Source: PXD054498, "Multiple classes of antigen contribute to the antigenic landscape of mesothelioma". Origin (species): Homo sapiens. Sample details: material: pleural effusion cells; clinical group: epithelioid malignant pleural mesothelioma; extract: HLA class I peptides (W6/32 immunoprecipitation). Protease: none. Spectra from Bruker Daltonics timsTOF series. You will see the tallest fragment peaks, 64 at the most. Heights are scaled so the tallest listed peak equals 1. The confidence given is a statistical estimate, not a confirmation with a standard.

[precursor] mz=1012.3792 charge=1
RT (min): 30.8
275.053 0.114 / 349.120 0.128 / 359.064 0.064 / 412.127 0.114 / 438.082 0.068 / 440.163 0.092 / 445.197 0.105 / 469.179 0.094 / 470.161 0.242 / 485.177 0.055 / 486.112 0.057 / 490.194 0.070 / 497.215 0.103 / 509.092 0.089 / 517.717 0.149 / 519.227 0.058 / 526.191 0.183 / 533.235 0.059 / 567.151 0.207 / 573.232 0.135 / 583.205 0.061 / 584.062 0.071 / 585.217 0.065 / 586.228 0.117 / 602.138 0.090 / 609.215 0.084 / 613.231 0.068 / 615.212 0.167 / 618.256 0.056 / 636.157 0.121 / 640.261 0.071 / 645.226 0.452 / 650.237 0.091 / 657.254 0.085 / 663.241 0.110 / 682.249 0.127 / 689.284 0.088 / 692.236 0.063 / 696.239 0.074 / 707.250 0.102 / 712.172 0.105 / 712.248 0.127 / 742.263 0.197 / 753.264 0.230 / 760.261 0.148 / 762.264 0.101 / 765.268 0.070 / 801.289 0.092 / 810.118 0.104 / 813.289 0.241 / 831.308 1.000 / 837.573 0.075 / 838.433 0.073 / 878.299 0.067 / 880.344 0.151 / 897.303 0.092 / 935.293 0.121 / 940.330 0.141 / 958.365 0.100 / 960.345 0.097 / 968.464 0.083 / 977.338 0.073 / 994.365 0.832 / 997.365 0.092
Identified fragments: b8 = 831.308, precursor-H2O = 994.365, b6 = 645.226, b8-H2O = 813.289, y7 = 753.264, b7-H2O = 742.263, b7 = 760.261, b4 = 445.197, y6 = 696.239
Candidate: QMGQPCDAY
Probability correct: 98%
Theoretical neutral mass: 1011.3790 Da; Precursor mass error: -7.0 ppm; Explained intensity: 37%; Bond coverage: 6 of 8; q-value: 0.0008; Protein's organism: Homo sapiens; Measured neutral mass: 1011.372 Da; Residues whose order the peaks leave open: Q1-M2, P5-C6